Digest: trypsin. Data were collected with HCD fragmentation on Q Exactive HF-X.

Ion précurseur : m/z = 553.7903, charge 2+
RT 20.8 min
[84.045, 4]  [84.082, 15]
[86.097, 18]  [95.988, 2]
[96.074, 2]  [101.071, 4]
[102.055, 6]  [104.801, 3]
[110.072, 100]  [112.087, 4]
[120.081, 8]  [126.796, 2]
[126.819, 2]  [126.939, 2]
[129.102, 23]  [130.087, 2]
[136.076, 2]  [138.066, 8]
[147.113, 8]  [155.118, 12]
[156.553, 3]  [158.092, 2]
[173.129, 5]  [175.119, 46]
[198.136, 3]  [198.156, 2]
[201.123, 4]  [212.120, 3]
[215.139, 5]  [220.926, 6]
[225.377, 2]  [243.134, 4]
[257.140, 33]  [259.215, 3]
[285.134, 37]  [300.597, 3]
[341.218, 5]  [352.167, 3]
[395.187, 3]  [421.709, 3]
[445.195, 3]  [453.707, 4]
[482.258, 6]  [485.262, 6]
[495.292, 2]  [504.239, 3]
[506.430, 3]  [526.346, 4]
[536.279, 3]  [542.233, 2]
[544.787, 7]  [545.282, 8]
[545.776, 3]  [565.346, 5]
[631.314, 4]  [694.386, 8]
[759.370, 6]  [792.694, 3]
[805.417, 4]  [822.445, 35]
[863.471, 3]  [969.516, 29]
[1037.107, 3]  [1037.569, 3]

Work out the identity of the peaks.
175.119 y1 +R, 565.346 y4 +YVK, 694.386 y5 +E, 822.445 y6 +Q, 969.516 y7 +F, 485.262 y7++, 285.134 b2 +HF, 542.233 b4 +QE, 158.092 y1-NH3, 805.417 y6-NH3, 395.187 b3-H2O, 257.140 a2, 544.787 parent-H2O++, 545.282 parent-NH3++, 84.045 imm(E-H2O), 84.082 imm(K-NH3), 101.071 imm(Q), 102.055 imm(E), 110.072 imm(H), 112.087 imm(R-NH3), 120.081 imm(F), 136.076 imm(Y)

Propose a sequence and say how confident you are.
1) HFQEYVKR	0.99

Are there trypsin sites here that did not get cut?
missed=1; after K7.